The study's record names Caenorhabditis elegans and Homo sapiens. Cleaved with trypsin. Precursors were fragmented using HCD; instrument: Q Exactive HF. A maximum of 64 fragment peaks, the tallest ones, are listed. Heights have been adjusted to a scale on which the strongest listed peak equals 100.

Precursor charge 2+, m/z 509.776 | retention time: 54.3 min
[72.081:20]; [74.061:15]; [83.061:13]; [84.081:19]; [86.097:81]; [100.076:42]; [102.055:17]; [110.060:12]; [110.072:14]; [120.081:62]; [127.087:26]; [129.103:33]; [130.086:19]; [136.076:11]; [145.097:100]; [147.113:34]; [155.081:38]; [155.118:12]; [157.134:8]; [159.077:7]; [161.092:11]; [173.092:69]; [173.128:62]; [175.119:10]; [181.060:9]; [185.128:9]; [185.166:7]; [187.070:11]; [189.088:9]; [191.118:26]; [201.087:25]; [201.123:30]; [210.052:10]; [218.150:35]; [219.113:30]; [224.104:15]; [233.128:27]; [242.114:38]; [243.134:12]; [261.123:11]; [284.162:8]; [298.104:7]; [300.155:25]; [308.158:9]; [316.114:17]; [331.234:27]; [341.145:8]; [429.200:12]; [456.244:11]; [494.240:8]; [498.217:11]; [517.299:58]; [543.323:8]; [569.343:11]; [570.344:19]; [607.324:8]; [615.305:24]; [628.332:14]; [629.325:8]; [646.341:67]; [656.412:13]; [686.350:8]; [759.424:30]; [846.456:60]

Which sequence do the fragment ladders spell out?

The precursor ion at m/z 509.776 carries charge 2+, so its neutral mass is 1017.537 Da.

The y-ion series, read from the C-terminus, with a start of 19.018 (water plus a proton):
y1 147.113: +128.095 = K
y2 218.150: +71.037 = A
y3 331.234: +113.084 = L/I
y? 517.299: +186.065 = possibly W, or A + D, or E + G
y? 646.341: +129.042 = E
y? 759.424: +113.083 = L/I
y? 846.456: +87.032 = S
Mass difference, last y ion to MH+: 172.09 = possibly A + T

These steps get as far as <172.09>SLE<186.065>LAK, leaving the gaps open. L is written for L/I.

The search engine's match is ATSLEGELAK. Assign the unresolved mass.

AT weighs 172.085, for the gap of 172.09.
GE weighs 186.064, for the gap of 186.065.
Peptide mass: 1017.534 Da (calculated).

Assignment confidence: 99%
Assignments:
y1: 147.113
y2: 218.150
y3: 331.234
y5: 517.299
y6: 646.341
y7: 759.424
y8: 846.456
b2: 173.092
y1-H2O: 129.103
y1-NH3: 130.086
y2-NH3: 201.123
y6-H2O: 628.332
b2-H2O: 155.081
b3-H2O: 242.114
a2: 145.097
internal-LA-CO: 157.134
internal-EG-CO: 159.077
internal-TS-CO: 161.092
internal-LA: 185.128
internal-EG: 187.070
internal-TS: 189.088
internal-LE: 243.134
internal-EGE-H2O: 298.104
internal-LEG: 300.155
internal-EGE: 316.114
internal-LEGE: 429.200
imm. T: 74.061
imm. K-NH3: 84.081
imm. L/I: 86.097
imm. E: 102.055